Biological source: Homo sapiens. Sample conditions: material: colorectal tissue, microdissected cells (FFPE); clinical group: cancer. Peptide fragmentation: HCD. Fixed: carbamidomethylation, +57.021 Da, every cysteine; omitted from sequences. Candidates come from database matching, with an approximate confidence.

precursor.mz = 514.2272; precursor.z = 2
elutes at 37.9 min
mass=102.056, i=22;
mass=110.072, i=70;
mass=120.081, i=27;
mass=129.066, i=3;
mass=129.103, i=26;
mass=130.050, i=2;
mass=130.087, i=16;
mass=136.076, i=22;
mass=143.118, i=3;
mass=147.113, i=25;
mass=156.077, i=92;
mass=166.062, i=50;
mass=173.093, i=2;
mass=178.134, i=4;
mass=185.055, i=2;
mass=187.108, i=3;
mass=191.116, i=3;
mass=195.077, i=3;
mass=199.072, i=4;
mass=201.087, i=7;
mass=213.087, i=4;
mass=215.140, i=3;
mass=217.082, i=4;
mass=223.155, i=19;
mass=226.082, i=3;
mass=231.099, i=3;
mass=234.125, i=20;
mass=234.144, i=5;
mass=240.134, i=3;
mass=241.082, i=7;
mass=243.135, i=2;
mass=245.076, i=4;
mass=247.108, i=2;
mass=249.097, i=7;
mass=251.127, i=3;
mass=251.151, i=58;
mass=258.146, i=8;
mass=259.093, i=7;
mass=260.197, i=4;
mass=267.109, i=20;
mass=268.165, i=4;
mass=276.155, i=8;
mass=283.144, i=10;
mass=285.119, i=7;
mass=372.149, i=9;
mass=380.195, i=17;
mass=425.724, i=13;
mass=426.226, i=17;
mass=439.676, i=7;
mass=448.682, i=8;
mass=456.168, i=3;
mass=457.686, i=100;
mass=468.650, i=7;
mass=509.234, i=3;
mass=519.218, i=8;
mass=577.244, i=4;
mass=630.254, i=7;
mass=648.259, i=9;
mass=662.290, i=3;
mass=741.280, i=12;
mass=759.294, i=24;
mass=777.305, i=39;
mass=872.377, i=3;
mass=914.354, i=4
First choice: IHEEFSEH
ID confidence: 99%
Runners-up: nothing close
Modified residues: none; Formula: C45H62N12O16; Precursor error: -0.8 ppm; Measured neutral mass: 1026.440 Da; Stretches of unproven order: none
Fragment annotation:
102.056 → imm E
110.072 → imm H
120.081 → imm F
156.077 → y1
199.072 → int(SE-H2O)
217.082 → int(SE)
223.155 → a2
231.099 → int(EE-CO)
241.082 → int(EE-H2O)
251.151 → b2
259.093 → int(EE)
267.109 → y2-H2O
285.119 → y2
372.149 → y3
380.195 → b3
448.682 → y7-H2O(2+)
457.686 → y7(2+)
509.234 → b4
519.218 → y4
630.254 → y5-H2O
648.259 → y5
759.294 → y6-H2O
777.305 → y6
872.377 → b7
914.354 → y7